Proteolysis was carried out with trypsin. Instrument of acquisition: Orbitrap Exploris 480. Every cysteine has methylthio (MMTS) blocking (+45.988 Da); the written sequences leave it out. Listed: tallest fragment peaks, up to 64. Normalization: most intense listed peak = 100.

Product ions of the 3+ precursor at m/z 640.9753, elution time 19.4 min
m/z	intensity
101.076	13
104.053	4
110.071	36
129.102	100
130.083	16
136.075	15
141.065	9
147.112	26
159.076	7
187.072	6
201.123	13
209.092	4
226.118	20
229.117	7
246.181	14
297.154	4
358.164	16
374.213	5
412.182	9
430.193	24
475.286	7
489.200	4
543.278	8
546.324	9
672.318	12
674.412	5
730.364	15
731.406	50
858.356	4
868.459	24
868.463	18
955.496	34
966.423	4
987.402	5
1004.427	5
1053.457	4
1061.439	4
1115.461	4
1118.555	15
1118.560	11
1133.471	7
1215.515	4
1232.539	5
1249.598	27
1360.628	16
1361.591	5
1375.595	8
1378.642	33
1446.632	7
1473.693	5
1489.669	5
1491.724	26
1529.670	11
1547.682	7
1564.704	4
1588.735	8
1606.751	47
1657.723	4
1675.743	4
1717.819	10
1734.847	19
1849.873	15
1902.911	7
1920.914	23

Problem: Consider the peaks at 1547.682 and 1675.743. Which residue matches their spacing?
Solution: The residue matching the gap of 128.061 is glutamine (Q), residue mass 128.059.

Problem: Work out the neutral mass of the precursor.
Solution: Applying (m/z − 1.00728) × 3 yields 1919.904 Da.

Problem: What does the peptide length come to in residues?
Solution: The peptide has 17 residues.

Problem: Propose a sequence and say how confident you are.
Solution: ADKDIEMYSHGQATQVK
Probability: 99%

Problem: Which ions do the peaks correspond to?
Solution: 104.053 -> imm M; 110.071 -> imm H; 129.102 -> y1-H2O; 136.075 -> imm Y; 147.112 -> y1; 159.076 -> a2; 187.072 -> b2; 201.123 -> internal DI-CO; 229.117 -> internal DI; 246.181 -> y2; 297.154 -> b3-H2O; 412.182 -> b4-H2O; 430.193 -> b4; 475.286 -> y4; 489.200 -> internal DIEM; 543.278 -> b5; 546.324 -> y5; 672.318 -> b6; 731.406 -> y7; 868.463 -> y8; 955.496 -> y9; 966.423 -> b8; 1053.457 -> b9; 1118.560 -> y10; 1249.598 -> y11; 1360.628 -> y12-H2O; 1375.595 -> b12; 1378.642 -> y12; 1446.632 -> b13; 1491.724 -> y13; 1529.670 -> b14-H2O; 1547.682 -> b14; 1588.735 -> y14-H2O; 1606.751 -> y14; 1657.723 -> b15-H2O; 1675.743 -> b15; 1717.819 -> y15-NH3; 1734.847 -> y15; 1849.873 -> y16; 1920.914 -> p

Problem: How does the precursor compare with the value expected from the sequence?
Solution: The expected m/z is 640.9755, making the error -0.3 ppm.

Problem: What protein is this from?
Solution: Guanylate cyclase (EOD39_8564, A0A662YZ26, Acipenser ruthenus), residues 2481 to 2497.

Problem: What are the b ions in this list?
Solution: b2, b4, b5, b6, b8, b9, b12, b13, b14 and b15.